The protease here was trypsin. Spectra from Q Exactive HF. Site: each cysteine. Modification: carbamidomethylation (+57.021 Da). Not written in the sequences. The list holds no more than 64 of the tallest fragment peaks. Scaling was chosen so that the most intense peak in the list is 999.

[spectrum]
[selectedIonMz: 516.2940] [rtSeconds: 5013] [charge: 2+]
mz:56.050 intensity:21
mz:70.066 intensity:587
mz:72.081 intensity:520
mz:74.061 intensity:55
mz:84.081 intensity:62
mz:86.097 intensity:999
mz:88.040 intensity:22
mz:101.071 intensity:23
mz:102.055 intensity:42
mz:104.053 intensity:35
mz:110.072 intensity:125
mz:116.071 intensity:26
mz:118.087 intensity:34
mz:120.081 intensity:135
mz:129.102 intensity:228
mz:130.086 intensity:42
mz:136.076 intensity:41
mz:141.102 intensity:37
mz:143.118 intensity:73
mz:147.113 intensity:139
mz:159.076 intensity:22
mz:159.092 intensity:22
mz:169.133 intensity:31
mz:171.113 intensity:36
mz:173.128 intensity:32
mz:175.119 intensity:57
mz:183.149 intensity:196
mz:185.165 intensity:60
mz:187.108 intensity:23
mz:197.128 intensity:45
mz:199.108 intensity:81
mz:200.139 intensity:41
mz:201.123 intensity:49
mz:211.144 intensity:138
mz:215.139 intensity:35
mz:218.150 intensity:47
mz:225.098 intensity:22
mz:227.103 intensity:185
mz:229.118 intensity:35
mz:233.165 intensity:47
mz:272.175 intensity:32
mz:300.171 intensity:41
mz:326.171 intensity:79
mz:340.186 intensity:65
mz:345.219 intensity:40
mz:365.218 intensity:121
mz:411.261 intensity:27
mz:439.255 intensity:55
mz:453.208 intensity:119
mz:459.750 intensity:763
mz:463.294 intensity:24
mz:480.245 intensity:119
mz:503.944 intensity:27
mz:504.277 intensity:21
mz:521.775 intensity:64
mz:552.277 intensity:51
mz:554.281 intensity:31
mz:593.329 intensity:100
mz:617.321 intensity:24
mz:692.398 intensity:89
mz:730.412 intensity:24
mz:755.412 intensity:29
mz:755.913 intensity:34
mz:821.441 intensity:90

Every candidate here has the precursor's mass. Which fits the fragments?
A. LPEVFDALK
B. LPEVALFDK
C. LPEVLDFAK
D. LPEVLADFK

It's C: LPEVLDFAK. b and y ions matched to peaks: 8 for A, 8 for B, 11 for C and 9 for D.

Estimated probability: 99%
Peak assignments:
- P immonium, 70.066
- V immonium, 72.081
- K-NH3 immonium, 84.081
- L/I immonium, 86.097
- D immonium, 88.040
- E immonium, 102.055
- F immonium, 120.081
- y1-H2O, 129.102
- y1-NH3, 130.086
- y1, 147.113
- a2, 183.149
- int. PE-CO, 199.108
- y2-H2O, 200.139
- y2-NH3, 201.123
- b2, 211.144
- y2, 218.150
- int. PE, 227.103
- int. EV, 229.118
- int. PEV, 326.171
- b3, 340.186
- y3, 365.218
- a4, 411.261
- b4, 439.255
- y8++, 459.750
- y4, 480.245
- int. PEVLD, 554.281
- y5, 593.329
- y6, 692.398
- y7, 821.441